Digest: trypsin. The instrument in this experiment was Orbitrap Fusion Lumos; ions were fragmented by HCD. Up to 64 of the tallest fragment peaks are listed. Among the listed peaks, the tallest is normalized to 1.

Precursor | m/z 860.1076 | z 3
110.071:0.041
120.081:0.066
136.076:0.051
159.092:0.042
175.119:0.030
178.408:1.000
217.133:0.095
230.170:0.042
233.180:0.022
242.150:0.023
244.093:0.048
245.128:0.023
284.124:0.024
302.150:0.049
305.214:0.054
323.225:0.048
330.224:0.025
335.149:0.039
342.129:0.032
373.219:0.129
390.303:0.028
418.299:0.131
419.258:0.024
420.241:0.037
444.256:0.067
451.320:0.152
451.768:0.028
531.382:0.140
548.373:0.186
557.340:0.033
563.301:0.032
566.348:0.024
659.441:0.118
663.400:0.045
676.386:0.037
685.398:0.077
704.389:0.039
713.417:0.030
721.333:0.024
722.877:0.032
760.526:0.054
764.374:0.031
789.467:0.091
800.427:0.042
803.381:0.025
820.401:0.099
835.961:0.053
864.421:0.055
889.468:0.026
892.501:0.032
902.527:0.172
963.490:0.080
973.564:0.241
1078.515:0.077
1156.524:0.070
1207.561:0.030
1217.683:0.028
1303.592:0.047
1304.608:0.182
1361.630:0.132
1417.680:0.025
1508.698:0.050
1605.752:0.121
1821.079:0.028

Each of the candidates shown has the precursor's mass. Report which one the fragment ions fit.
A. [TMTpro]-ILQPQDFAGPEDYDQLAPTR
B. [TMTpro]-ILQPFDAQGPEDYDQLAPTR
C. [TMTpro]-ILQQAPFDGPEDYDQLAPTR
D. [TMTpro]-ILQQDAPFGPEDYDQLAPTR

D; [TMTpro]-ILQQDAPFGPEDYDQLAPTR. Compare the matched b and y ions: 15 for A, 15 for B, 15 for C and 20 for D.

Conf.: near certain
Interpreted peaks: 973.564 (b6), 1304.608 (y11), 902.527 (b5), 531.382 (b2), 1361.630 (y12), 418.299 (b1), 373.219 (y3), 1605.752 (y14), 659.441 (b3), 217.133 (internal PF-CO), 963.490 (y8), 1078.515 (y9), 685.398 (y6), 444.256 (y4), 120.081 (immonium F), 305.214 (intact tag), 136.076 (immonium Y), 1508.698 (y13), 302.150 (internal PFG), 244.093 (internal QD), 800.427 (y7), 557.340 (y5), 342.129 (internal PED), 1207.561 (y10), 175.119 (y1), 1217.683 (b8), 390.303 (a1), 803.381 (y14²⁺), 284.124 (internal DAP), 245.128 (internal PF), 242.150 (internal LQ)